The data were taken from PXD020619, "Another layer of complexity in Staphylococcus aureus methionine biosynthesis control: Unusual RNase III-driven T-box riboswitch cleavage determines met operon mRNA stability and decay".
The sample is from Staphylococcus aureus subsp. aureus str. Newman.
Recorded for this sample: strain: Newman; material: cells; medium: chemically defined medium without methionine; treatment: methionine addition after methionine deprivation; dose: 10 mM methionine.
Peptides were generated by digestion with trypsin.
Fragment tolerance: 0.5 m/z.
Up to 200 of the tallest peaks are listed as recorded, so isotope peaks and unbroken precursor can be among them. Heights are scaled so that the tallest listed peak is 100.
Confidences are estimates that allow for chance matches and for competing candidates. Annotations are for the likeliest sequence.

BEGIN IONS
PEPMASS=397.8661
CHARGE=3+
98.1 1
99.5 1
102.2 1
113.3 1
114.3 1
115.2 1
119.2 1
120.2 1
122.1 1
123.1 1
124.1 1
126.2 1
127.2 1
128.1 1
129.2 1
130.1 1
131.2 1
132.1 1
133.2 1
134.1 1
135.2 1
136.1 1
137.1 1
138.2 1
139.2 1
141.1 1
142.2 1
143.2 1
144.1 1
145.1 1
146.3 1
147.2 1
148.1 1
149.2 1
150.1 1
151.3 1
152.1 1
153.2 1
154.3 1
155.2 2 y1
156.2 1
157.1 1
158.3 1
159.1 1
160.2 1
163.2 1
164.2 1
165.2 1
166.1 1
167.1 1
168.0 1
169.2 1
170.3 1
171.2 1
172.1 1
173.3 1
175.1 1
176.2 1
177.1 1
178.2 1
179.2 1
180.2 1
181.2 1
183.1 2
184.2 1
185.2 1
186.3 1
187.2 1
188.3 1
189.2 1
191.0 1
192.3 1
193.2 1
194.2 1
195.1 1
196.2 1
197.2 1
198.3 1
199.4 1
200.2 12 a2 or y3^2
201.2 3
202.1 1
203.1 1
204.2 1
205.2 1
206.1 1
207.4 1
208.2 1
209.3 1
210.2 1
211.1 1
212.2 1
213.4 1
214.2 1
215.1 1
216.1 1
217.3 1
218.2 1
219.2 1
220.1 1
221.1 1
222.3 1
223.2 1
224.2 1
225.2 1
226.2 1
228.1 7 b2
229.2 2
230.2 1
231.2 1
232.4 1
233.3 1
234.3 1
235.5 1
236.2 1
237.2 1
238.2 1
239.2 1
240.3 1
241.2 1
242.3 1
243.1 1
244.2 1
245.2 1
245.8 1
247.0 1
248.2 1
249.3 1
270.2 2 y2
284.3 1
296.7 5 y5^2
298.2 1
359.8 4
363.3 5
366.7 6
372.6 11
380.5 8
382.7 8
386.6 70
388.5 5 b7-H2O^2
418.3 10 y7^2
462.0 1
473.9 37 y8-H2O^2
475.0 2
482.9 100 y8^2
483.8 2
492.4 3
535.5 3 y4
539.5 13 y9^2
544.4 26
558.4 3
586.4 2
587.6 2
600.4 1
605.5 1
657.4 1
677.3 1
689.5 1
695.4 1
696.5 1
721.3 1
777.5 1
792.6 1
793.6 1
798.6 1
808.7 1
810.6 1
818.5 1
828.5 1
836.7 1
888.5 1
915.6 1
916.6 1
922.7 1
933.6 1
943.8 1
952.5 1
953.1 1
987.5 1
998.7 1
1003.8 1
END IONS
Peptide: NLENEGK[+8.0142]EDK[+8.0142] (very strong, 99%)
Calculated mass: 1190.5750 Da
Matched intensity: 52%
Bonds covered: 7 of 9
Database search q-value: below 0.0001
Source protein: UPF0337 protein SAV0840 (SAV0840, Q99VG5)
Position in protein: 26-35
Order not shown by the fragments: N4-E5, K7-E8